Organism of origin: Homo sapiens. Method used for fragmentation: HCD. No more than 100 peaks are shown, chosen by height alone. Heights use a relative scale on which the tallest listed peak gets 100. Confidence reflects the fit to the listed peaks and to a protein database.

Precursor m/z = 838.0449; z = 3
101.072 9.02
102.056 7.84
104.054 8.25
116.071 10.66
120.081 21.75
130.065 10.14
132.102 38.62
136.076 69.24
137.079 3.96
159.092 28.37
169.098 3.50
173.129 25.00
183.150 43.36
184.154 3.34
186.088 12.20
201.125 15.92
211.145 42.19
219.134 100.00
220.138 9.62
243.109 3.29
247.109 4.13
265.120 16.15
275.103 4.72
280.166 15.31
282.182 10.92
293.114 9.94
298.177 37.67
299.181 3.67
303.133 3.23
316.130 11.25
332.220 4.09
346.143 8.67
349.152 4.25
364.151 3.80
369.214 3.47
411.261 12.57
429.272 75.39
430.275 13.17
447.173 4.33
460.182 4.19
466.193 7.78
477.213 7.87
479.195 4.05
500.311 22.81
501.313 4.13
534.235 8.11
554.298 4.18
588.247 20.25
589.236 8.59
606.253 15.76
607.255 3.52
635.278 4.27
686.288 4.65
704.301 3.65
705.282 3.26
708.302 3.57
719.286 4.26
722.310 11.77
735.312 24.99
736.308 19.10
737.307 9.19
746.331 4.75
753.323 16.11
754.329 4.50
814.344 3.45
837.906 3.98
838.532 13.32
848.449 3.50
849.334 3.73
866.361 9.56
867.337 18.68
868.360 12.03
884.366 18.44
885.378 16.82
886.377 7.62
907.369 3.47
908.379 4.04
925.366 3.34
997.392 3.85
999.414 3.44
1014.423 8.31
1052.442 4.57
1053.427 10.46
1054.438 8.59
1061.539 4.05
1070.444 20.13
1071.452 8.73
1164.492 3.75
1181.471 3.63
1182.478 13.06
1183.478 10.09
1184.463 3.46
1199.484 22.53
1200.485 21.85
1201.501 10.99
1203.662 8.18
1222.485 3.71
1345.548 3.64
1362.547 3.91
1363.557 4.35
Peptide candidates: {"EYANQFMWEYSTNYGQAPLSL": "almost certain, 99%"}
Molecular formula: C115H158N26O36S
Monoisotopic mass: 2511.1053 Da
Precursor mass error: +3.0 ppm
Cleavages seen: 14 of 20
From protein: Vitamin D-binding protein (GC, P02774)
Location: 154-174
Observed mass: 2511.113 Da
Order taken from the database: E1-Y2, N4-Q5, S11-N13, Y14-Q16
Fragment assignments: 132.102 y1, 219.134 y2, 332.220 y3, 429.272 y4, 500.311 y5, 848.449 y8, 293.114 b2, 364.151 b3, 606.253 b5, 753.323 b6, 884.366 b7, 1070.444 b8, 1199.484 b9, 1362.547 b10, 201.125 y2-H2O, 411.261 y4-H2O, 275.103 b2-H2O, 346.143 b3-H2O, 460.182 b4-H2O, 588.247 b5-H2O, 735.312 b6-H2O, 866.361 b7-H2O, 867.337 b7-NH3, 1052.442 b8-H2O, 1053.427 b8-NH3, 1181.471 b9-H2O, 102.056 a1, 265.120 a2, 169.098 int AP, 183.150 int PL-CO, 186.088 int AN, 211.145 int PL, 243.109 int NQ, 280.166 int PLS-H2O, 282.182 int APL, 298.177 int PLS, 303.133 int STN, 316.130 int WE, 349.152 int YAN, 369.214 int APLS, 447.173 int MWE, 466.193 int YSTN, 477.213 int YANQ, 479.195 int WEY, 101.072 imm Q, 104.054 imm M, 120.081 imm F, 136.076 imm Y, 159.092 imm W, 137.079 imm Y isotope, 184.154 int PL-CO isotope, 220.138 y2 isotope, 299.181 int PLS isotope, 430.275 y4 isotope, 501.313 y5 isotope, 607.255 b5 isotope, 754.329 b6 isotope, 1054.438 b8-NH3 isotope, 1071.452 b8 isotope, 1200.485 b9 isotope, 1363.557 b10 isotope